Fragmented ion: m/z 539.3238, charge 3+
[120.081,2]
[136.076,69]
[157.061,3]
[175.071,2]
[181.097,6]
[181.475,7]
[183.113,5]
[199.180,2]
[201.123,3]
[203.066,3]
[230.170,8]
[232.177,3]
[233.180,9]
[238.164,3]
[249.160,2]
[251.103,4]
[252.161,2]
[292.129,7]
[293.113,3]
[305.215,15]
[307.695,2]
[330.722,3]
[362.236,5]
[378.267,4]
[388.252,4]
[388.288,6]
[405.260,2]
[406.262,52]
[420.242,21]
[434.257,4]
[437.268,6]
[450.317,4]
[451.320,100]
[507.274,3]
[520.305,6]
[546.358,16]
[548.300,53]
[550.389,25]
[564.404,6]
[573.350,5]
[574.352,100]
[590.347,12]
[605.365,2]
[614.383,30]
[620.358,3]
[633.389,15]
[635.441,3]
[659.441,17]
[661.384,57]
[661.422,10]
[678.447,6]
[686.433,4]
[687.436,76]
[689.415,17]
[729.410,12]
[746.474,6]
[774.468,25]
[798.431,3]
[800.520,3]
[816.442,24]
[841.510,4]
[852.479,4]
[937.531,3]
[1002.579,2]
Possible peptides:
* [+304.2071]-TPALISDYK[+304.2071] 99%
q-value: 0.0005; Measured neutral mass: 1614.950 Da; Order taken from the database: P2-A3
Explained peaks:
[120.081,2] "n/a"
[136.076,69] "imm Y"
[157.061,3] "n/a"
[175.071,2] "internal SD-28"
[181.097,6] "n/a"
[181.475,7] "n/a"
[183.113,5] "internal IS-18"
[199.180,2] "n/a"
[201.123,3] "internal IS"
[203.066,3] "internal SD"
[230.170,8] "n/a"
[232.177,3] "n/a"
[233.180,9] "n/a"
[238.164,3] "n/a"
[249.160,2] "n/a"
[251.103,4] "n/a"
[252.161,2] "n/a"
[292.129,7] "n/a"
[293.113,3] "n/a"
[305.215,15] "whole tag"
[307.695,2] "y2^2"
[330.722,3] "n/a"
[362.236,5] "n/a"
[378.267,4] "a1"
[388.252,4] "n/a"
[388.288,6] "n/a"
[405.260,2] "n/a"
[406.262,52] "b1"
[420.242,21] "n/a"
[434.257,4] "n/a"
[437.268,6] "n/a"
[450.317,4] "n/a"
[451.320,100] "y1"
[507.274,3] "n/a"
[520.305,6] "n/a"
[546.358,16] "a3"
[548.300,53] "n/a"
[550.389,25] "n/a"
[564.404,6] "n/a"
[573.350,5] "n/a"
[574.352,100] "b3"
[590.347,12] "n/a"
[605.365,2] "n/a"
[614.383,30] "y2"
[620.358,3] "n/a"
[633.389,15] "n/a"
[635.441,3] "n/a"
[659.441,17] "a4"
[661.384,57] "n/a"
[661.422,10] "n/a"
[678.447,6] "n/a"
[686.433,4] "n/a"
[687.436,76] "b4"
[689.415,17] "n/a"
[729.410,12] "y3"
[746.474,6] "n/a"
[774.468,25] "n/a"
[798.431,3] "y4-18"
[800.520,3] "b5"
[816.442,24] "y4"
[841.510,4] "n/a"
[852.479,4] "n/a"
[937.531,3] "n/a"
[1002.579,2] "b7"

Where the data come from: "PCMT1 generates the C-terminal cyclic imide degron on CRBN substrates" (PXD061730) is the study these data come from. Species listed for the study: Homo sapiens and Mus musculus. The sample: run type: fraction series; material: hippocampus; tmt channels: wild type and Crbn knockout mice (4 each); fraction: 14. The peptides result from digestion with trypsin. For these measurements the instrument was Orbitrap Eclipse and fragmentation was done by HCD.